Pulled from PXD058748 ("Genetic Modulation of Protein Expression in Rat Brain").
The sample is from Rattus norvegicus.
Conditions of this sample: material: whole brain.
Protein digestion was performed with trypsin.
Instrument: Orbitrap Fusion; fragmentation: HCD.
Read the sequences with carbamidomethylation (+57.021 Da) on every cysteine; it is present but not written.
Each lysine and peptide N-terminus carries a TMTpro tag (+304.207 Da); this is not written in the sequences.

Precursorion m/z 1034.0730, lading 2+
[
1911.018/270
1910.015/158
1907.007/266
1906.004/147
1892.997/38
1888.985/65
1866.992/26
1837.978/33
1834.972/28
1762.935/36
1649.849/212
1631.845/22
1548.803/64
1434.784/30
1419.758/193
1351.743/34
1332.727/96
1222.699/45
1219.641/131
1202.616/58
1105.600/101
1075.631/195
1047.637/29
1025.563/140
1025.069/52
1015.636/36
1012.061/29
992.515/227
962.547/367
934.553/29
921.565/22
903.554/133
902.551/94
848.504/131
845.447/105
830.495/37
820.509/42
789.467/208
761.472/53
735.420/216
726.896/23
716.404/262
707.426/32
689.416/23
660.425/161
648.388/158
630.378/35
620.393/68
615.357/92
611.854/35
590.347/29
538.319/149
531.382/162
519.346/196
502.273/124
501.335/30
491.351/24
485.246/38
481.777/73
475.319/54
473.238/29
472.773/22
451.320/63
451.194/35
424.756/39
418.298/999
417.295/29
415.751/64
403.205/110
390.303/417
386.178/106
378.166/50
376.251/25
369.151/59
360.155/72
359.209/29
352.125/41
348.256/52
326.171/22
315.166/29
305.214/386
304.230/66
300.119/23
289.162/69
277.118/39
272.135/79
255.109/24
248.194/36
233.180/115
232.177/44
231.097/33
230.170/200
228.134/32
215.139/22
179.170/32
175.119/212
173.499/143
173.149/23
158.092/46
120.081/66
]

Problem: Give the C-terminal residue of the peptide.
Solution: Arginine (R).

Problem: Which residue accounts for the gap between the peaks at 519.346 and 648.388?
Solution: The difference is 129.042, which corresponds to glutamate (E), residue mass 129.043.

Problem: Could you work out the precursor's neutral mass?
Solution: A neutral mass of 2066.131 Da follows from (m/z − 1.00728) × 2.

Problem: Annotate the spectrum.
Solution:
| m/z | ion |
|---|---|
| 175.119 | y1 +R |
| 289.162 | y2 +N |
| 403.205 | y3 +N |
| 502.273 | y4 +V |
| 615.357 | y5 +I |
| 716.404 | y6 +T |
| 845.447 | y7 +E |
| 992.515 | y8 +F |
| 1105.600 | y9 +I |
| 1219.641 | y10 +N |
| 1332.727 | y11 +L |
| 1419.758 | y12 +S |
| 1548.803 | y13 +E |
| 1649.849 | y14 +T |
| 418.298 | b1 +L |
| 519.346 | b2 +T |
| 648.388 | b3 +E |
| 735.420 | b4 +S |
| 848.504 | b5 +L |
| 962.547 | b6 +N |
| 1075.631 | b7 +I |
| 1222.699 | b8 +F |
| 1351.743 | b9 +E |
| 158.092 | y1-NH3 |
| 272.135 | y2-NH3 |
| 386.178 | y3-NH3 |
| 485.246 | y4-NH3 |
| 1202.616 | y10-NH3 |
| 1631.845 | y14-H2O |
| 501.335 | b2-H2O |
| 630.378 | b3-H2O |
| 830.495 | b5-H2O |
| 1434.784 | b10-H2O |
| 390.303 | a1 |
| 491.351 | a2 |
| 620.393 | a3 |
| 707.426 | a4 |
| 820.509 | a5 |
| 934.553 | a6 |
| 1047.637 | a7 |
| 1025.069 | precursor-H2O^2 |
| 1025.563 | precursor-NH3^2 |
| 215.139 | int. TI |
| 228.134 | int. LN |
| 231.097 | int. TE |
| 277.118 | int. FE |
| 315.166 | int. SLN |
| 360.155 | int. FET-H2O |
| 378.166 | int. FET |
| 120.081 | Imm-F |
| 305.214 | intact tag |

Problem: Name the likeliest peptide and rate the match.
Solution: LTESLNIFETIVNNR
Confidence in the match: firm, 99%

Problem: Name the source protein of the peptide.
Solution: Guanine nucleotide-binding protein subunit alpha-13 (Gna13, Q6Q7Y5), residues 265 to 279.

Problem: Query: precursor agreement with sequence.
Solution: Error in ppm: -0.9 (calculated m/z 1034.0739).

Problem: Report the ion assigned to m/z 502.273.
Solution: m/z 502.273 is y4: the last 4 residues (VNNR), charge 1+.

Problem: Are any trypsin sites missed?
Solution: No missed sites.